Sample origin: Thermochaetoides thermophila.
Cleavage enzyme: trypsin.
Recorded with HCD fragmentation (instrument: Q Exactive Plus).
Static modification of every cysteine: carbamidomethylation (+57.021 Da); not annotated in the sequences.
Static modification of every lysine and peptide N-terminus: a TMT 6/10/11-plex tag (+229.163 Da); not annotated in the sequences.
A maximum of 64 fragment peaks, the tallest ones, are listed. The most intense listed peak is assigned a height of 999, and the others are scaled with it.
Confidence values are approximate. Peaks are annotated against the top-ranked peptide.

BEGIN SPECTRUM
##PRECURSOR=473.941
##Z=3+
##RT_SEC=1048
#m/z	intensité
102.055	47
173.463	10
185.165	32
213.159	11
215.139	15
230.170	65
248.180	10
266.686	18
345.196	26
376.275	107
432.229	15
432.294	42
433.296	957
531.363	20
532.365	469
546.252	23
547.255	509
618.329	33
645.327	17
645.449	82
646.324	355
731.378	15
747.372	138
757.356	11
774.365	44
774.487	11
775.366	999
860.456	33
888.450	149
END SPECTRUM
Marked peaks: 102.055 imm E, 185.165 int IV-CO, 213.159 int IV, 230.170 cleaved tag, 266.686 y3++, 345.196 b1, 376.275 y1, 432.229 b2, 433.296 y2, 532.365 y3, 547.255 b3, 618.329 a4, 645.449 y4, 646.324 b4, 747.372 a5, 757.356 b5-H2O, 774.487 y5, 775.366 b5, 860.456 a6, 888.450 b6
Best match: DSDVEIVGK
Est. probability: 0.99
Modified residues: only the fixed ones | Calculated mass: 1418.8023 Da | Explained intensity: 95% | Cleavages seen: 8 of 8 | Protein match: Elongation factor Tu (CTHT_0065730, G0SGB5) | Residues: 284-292 | Neutral mass: 1418.801 Da | Order not fixed by the main ion series: none